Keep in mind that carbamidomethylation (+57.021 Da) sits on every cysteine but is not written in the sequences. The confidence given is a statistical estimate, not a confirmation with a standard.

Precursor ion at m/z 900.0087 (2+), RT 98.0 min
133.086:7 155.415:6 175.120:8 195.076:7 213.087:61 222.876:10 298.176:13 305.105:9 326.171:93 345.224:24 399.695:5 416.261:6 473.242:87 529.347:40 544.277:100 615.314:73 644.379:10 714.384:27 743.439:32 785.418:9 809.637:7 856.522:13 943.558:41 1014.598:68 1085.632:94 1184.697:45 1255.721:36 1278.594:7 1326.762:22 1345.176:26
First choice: [Formyl]-SPLFAAVAASLVDLAGLR
Certainty: high, 85%
Could also be: other [very low, 15%]
Modifications: formylation on the N-terminus | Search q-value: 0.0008 | Protein match: catechol O-methyltransferase (SMACR_03043, A0A8S8ZNT0) | Organism: Sordaria macrospora | Measured neutral mass: 1798.003 Da | Residues whose order the peaks leave open: S1-P2, G16-L17
Interpreted peaks:
mz,ion
175.120,y1
345.224,y3
416.261,y4
529.347,y5
644.379,y6
743.439,y7
856.522,y8
943.558,y9
1014.598,y10
1085.632,y11
1184.697,y12
1255.721,y13
1326.762,y14
213.087,b2
326.171,b3
473.242,b4
544.277,b5
615.314,b6
714.384,b7
785.418,b8
195.076,b2-18
298.176,a3

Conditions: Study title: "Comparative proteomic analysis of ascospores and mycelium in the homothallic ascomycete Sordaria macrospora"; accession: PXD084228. Sample: Sordaria macrospora. The sample: genotype: wild type; medium: SWG medium. Protease: trypsin. Spectra were acquired by HCD fragmentation; the instrument was Q Exactive HF.